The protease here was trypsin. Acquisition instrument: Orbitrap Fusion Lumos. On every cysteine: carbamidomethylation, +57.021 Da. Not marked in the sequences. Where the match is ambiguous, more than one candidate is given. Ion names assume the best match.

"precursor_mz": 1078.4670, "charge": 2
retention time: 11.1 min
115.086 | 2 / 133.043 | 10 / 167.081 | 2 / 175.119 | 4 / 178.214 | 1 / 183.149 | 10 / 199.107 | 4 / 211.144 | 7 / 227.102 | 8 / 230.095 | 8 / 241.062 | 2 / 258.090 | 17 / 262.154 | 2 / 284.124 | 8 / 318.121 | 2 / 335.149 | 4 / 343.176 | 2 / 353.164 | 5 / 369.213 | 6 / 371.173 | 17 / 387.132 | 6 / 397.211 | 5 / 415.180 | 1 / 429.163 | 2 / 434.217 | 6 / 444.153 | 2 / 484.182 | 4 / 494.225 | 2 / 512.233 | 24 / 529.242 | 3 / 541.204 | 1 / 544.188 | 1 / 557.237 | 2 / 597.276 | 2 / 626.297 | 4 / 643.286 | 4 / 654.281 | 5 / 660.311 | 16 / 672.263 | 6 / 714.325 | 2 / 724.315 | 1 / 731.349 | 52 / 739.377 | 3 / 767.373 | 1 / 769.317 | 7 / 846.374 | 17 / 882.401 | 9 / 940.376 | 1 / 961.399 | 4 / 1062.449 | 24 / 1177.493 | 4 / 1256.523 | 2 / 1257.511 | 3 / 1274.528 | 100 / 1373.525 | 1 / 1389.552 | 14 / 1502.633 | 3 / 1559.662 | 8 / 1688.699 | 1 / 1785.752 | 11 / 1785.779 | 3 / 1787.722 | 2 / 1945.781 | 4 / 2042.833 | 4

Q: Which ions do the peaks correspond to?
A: 175.119 -> y1; 335.149 -> y2; 434.217 -> y3; 660.311 -> y5; 731.349 -> y6; 846.374 -> y7; 961.399 -> y8; 1062.449 -> y9; 1274.528 -> y11; 1389.552 -> y12; 1502.633 -> y13; 1559.662 -> y14; 1688.699 -> y15; 1785.752 -> y16; 1945.781 -> y17; 2042.833 -> y18; 211.144 -> b2; 371.173 -> b3; 767.373 -> b7; 882.401 -> b8; 318.121 -> y2-NH3; 643.286 -> y5-NH3; 714.325 -> y6-NH3; 1256.523 -> y11-H2O; 1257.511 -> y11-NH3; 353.164 -> b3-H2O; 183.149 -> a2; 343.176 -> a3; 739.377 -> a7; 199.107 -> internal PE-CO; 227.102 -> internal PE; 230.095 -> internal PC-CO; 258.090 -> internal PC; 284.124 -> internal PEG; 387.132 -> internal CPE; 415.180 -> internal EGLD; 429.163 -> internal DPDT; 444.153 -> internal CPEG; 484.182 -> internal PCPE; 512.233 -> internal PEGLD; 541.204 -> internal PCPEG; 544.188 -> internal PDTDD; 133.043 -> imm C(cam)

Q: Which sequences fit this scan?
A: LPCPEGLDPDTDDAPEVCR
Probability correct: 99%

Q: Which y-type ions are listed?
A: y1, y2, y3, y5, y6, y7, y8, y9, y11, y12, y13, y14, y15, y16, y17 and y18.

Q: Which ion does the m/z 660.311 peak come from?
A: That's y5 at m/z 660.311, in other words the last 5 residues (PEVCR), charge 1+.

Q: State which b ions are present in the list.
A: b2, b3, b7 and b8.